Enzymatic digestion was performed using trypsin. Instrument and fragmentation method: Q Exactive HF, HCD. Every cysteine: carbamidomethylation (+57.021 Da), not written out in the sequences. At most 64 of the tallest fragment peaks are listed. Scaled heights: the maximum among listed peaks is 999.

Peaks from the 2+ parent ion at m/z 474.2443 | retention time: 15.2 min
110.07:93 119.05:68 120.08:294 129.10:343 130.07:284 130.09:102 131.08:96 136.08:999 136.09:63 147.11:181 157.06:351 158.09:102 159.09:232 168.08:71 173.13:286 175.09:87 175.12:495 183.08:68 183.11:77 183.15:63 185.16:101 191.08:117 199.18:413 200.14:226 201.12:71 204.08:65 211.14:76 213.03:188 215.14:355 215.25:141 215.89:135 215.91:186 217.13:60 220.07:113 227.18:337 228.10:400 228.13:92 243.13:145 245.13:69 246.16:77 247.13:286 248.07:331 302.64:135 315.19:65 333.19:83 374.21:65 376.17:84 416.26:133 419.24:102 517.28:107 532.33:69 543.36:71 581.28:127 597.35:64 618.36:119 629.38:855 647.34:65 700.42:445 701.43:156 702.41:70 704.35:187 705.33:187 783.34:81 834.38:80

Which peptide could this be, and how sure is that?
SCAPLMLR, probability 98%

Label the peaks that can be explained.
175.12 is y1 | 419.24 is y3 | 532.33 is y4 | 629.38 is y5 | 315.19 is y5^2 | 700.42 is y6 | 248.07 is b2 | 158.09 is y1-NH3 | 220.07 is a2

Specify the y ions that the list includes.
y1, y3, y4, y5 and y6.